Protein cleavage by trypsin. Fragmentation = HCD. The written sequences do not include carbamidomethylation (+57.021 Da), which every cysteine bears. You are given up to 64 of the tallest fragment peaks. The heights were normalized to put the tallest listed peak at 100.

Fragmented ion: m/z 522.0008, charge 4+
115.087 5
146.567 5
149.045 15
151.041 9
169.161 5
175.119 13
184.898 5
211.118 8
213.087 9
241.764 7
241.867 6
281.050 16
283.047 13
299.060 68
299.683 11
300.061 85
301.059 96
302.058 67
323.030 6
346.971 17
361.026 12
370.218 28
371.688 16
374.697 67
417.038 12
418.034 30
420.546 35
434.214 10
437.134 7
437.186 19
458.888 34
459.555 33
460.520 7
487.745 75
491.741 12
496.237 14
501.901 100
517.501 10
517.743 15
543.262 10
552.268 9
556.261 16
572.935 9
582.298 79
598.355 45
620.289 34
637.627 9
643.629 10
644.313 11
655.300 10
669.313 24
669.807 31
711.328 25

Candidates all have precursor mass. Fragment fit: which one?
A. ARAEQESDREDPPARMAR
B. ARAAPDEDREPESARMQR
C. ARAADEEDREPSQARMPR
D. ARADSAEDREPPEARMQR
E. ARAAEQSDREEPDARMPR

Answer: B
b and y ions matched in the spectrum: 2 for A, 14 for B, 3 for C, 3 for D and 3 for E.

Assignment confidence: 99%
Assignments:
| m/z | ion |
|---|---|
| 175.119 | y1 |
| 211.118 | b2-NH3 |
| 213.087 | PD internal |
| 370.218 | b4 |
| 374.697 | y6 2+ |
| 420.546 | y10 3+ |
| 434.214 | y3 |
| 458.888 | y11 3+ |
| 487.745 | y8 2+ |
| 491.741 | b9 2+ |
| 501.901 | y12 3+ |
| 517.501 | p-H2O 4+ |
| 517.743 | p-NH3 4+ |
| 543.262 | y9-H2O 2+ |
| 552.268 | y9 2+ |
| 556.261 | b10 2+ |
| 582.298 | b6 |
| 637.627 | b17 3+ |
| 669.313 | b12 2+ |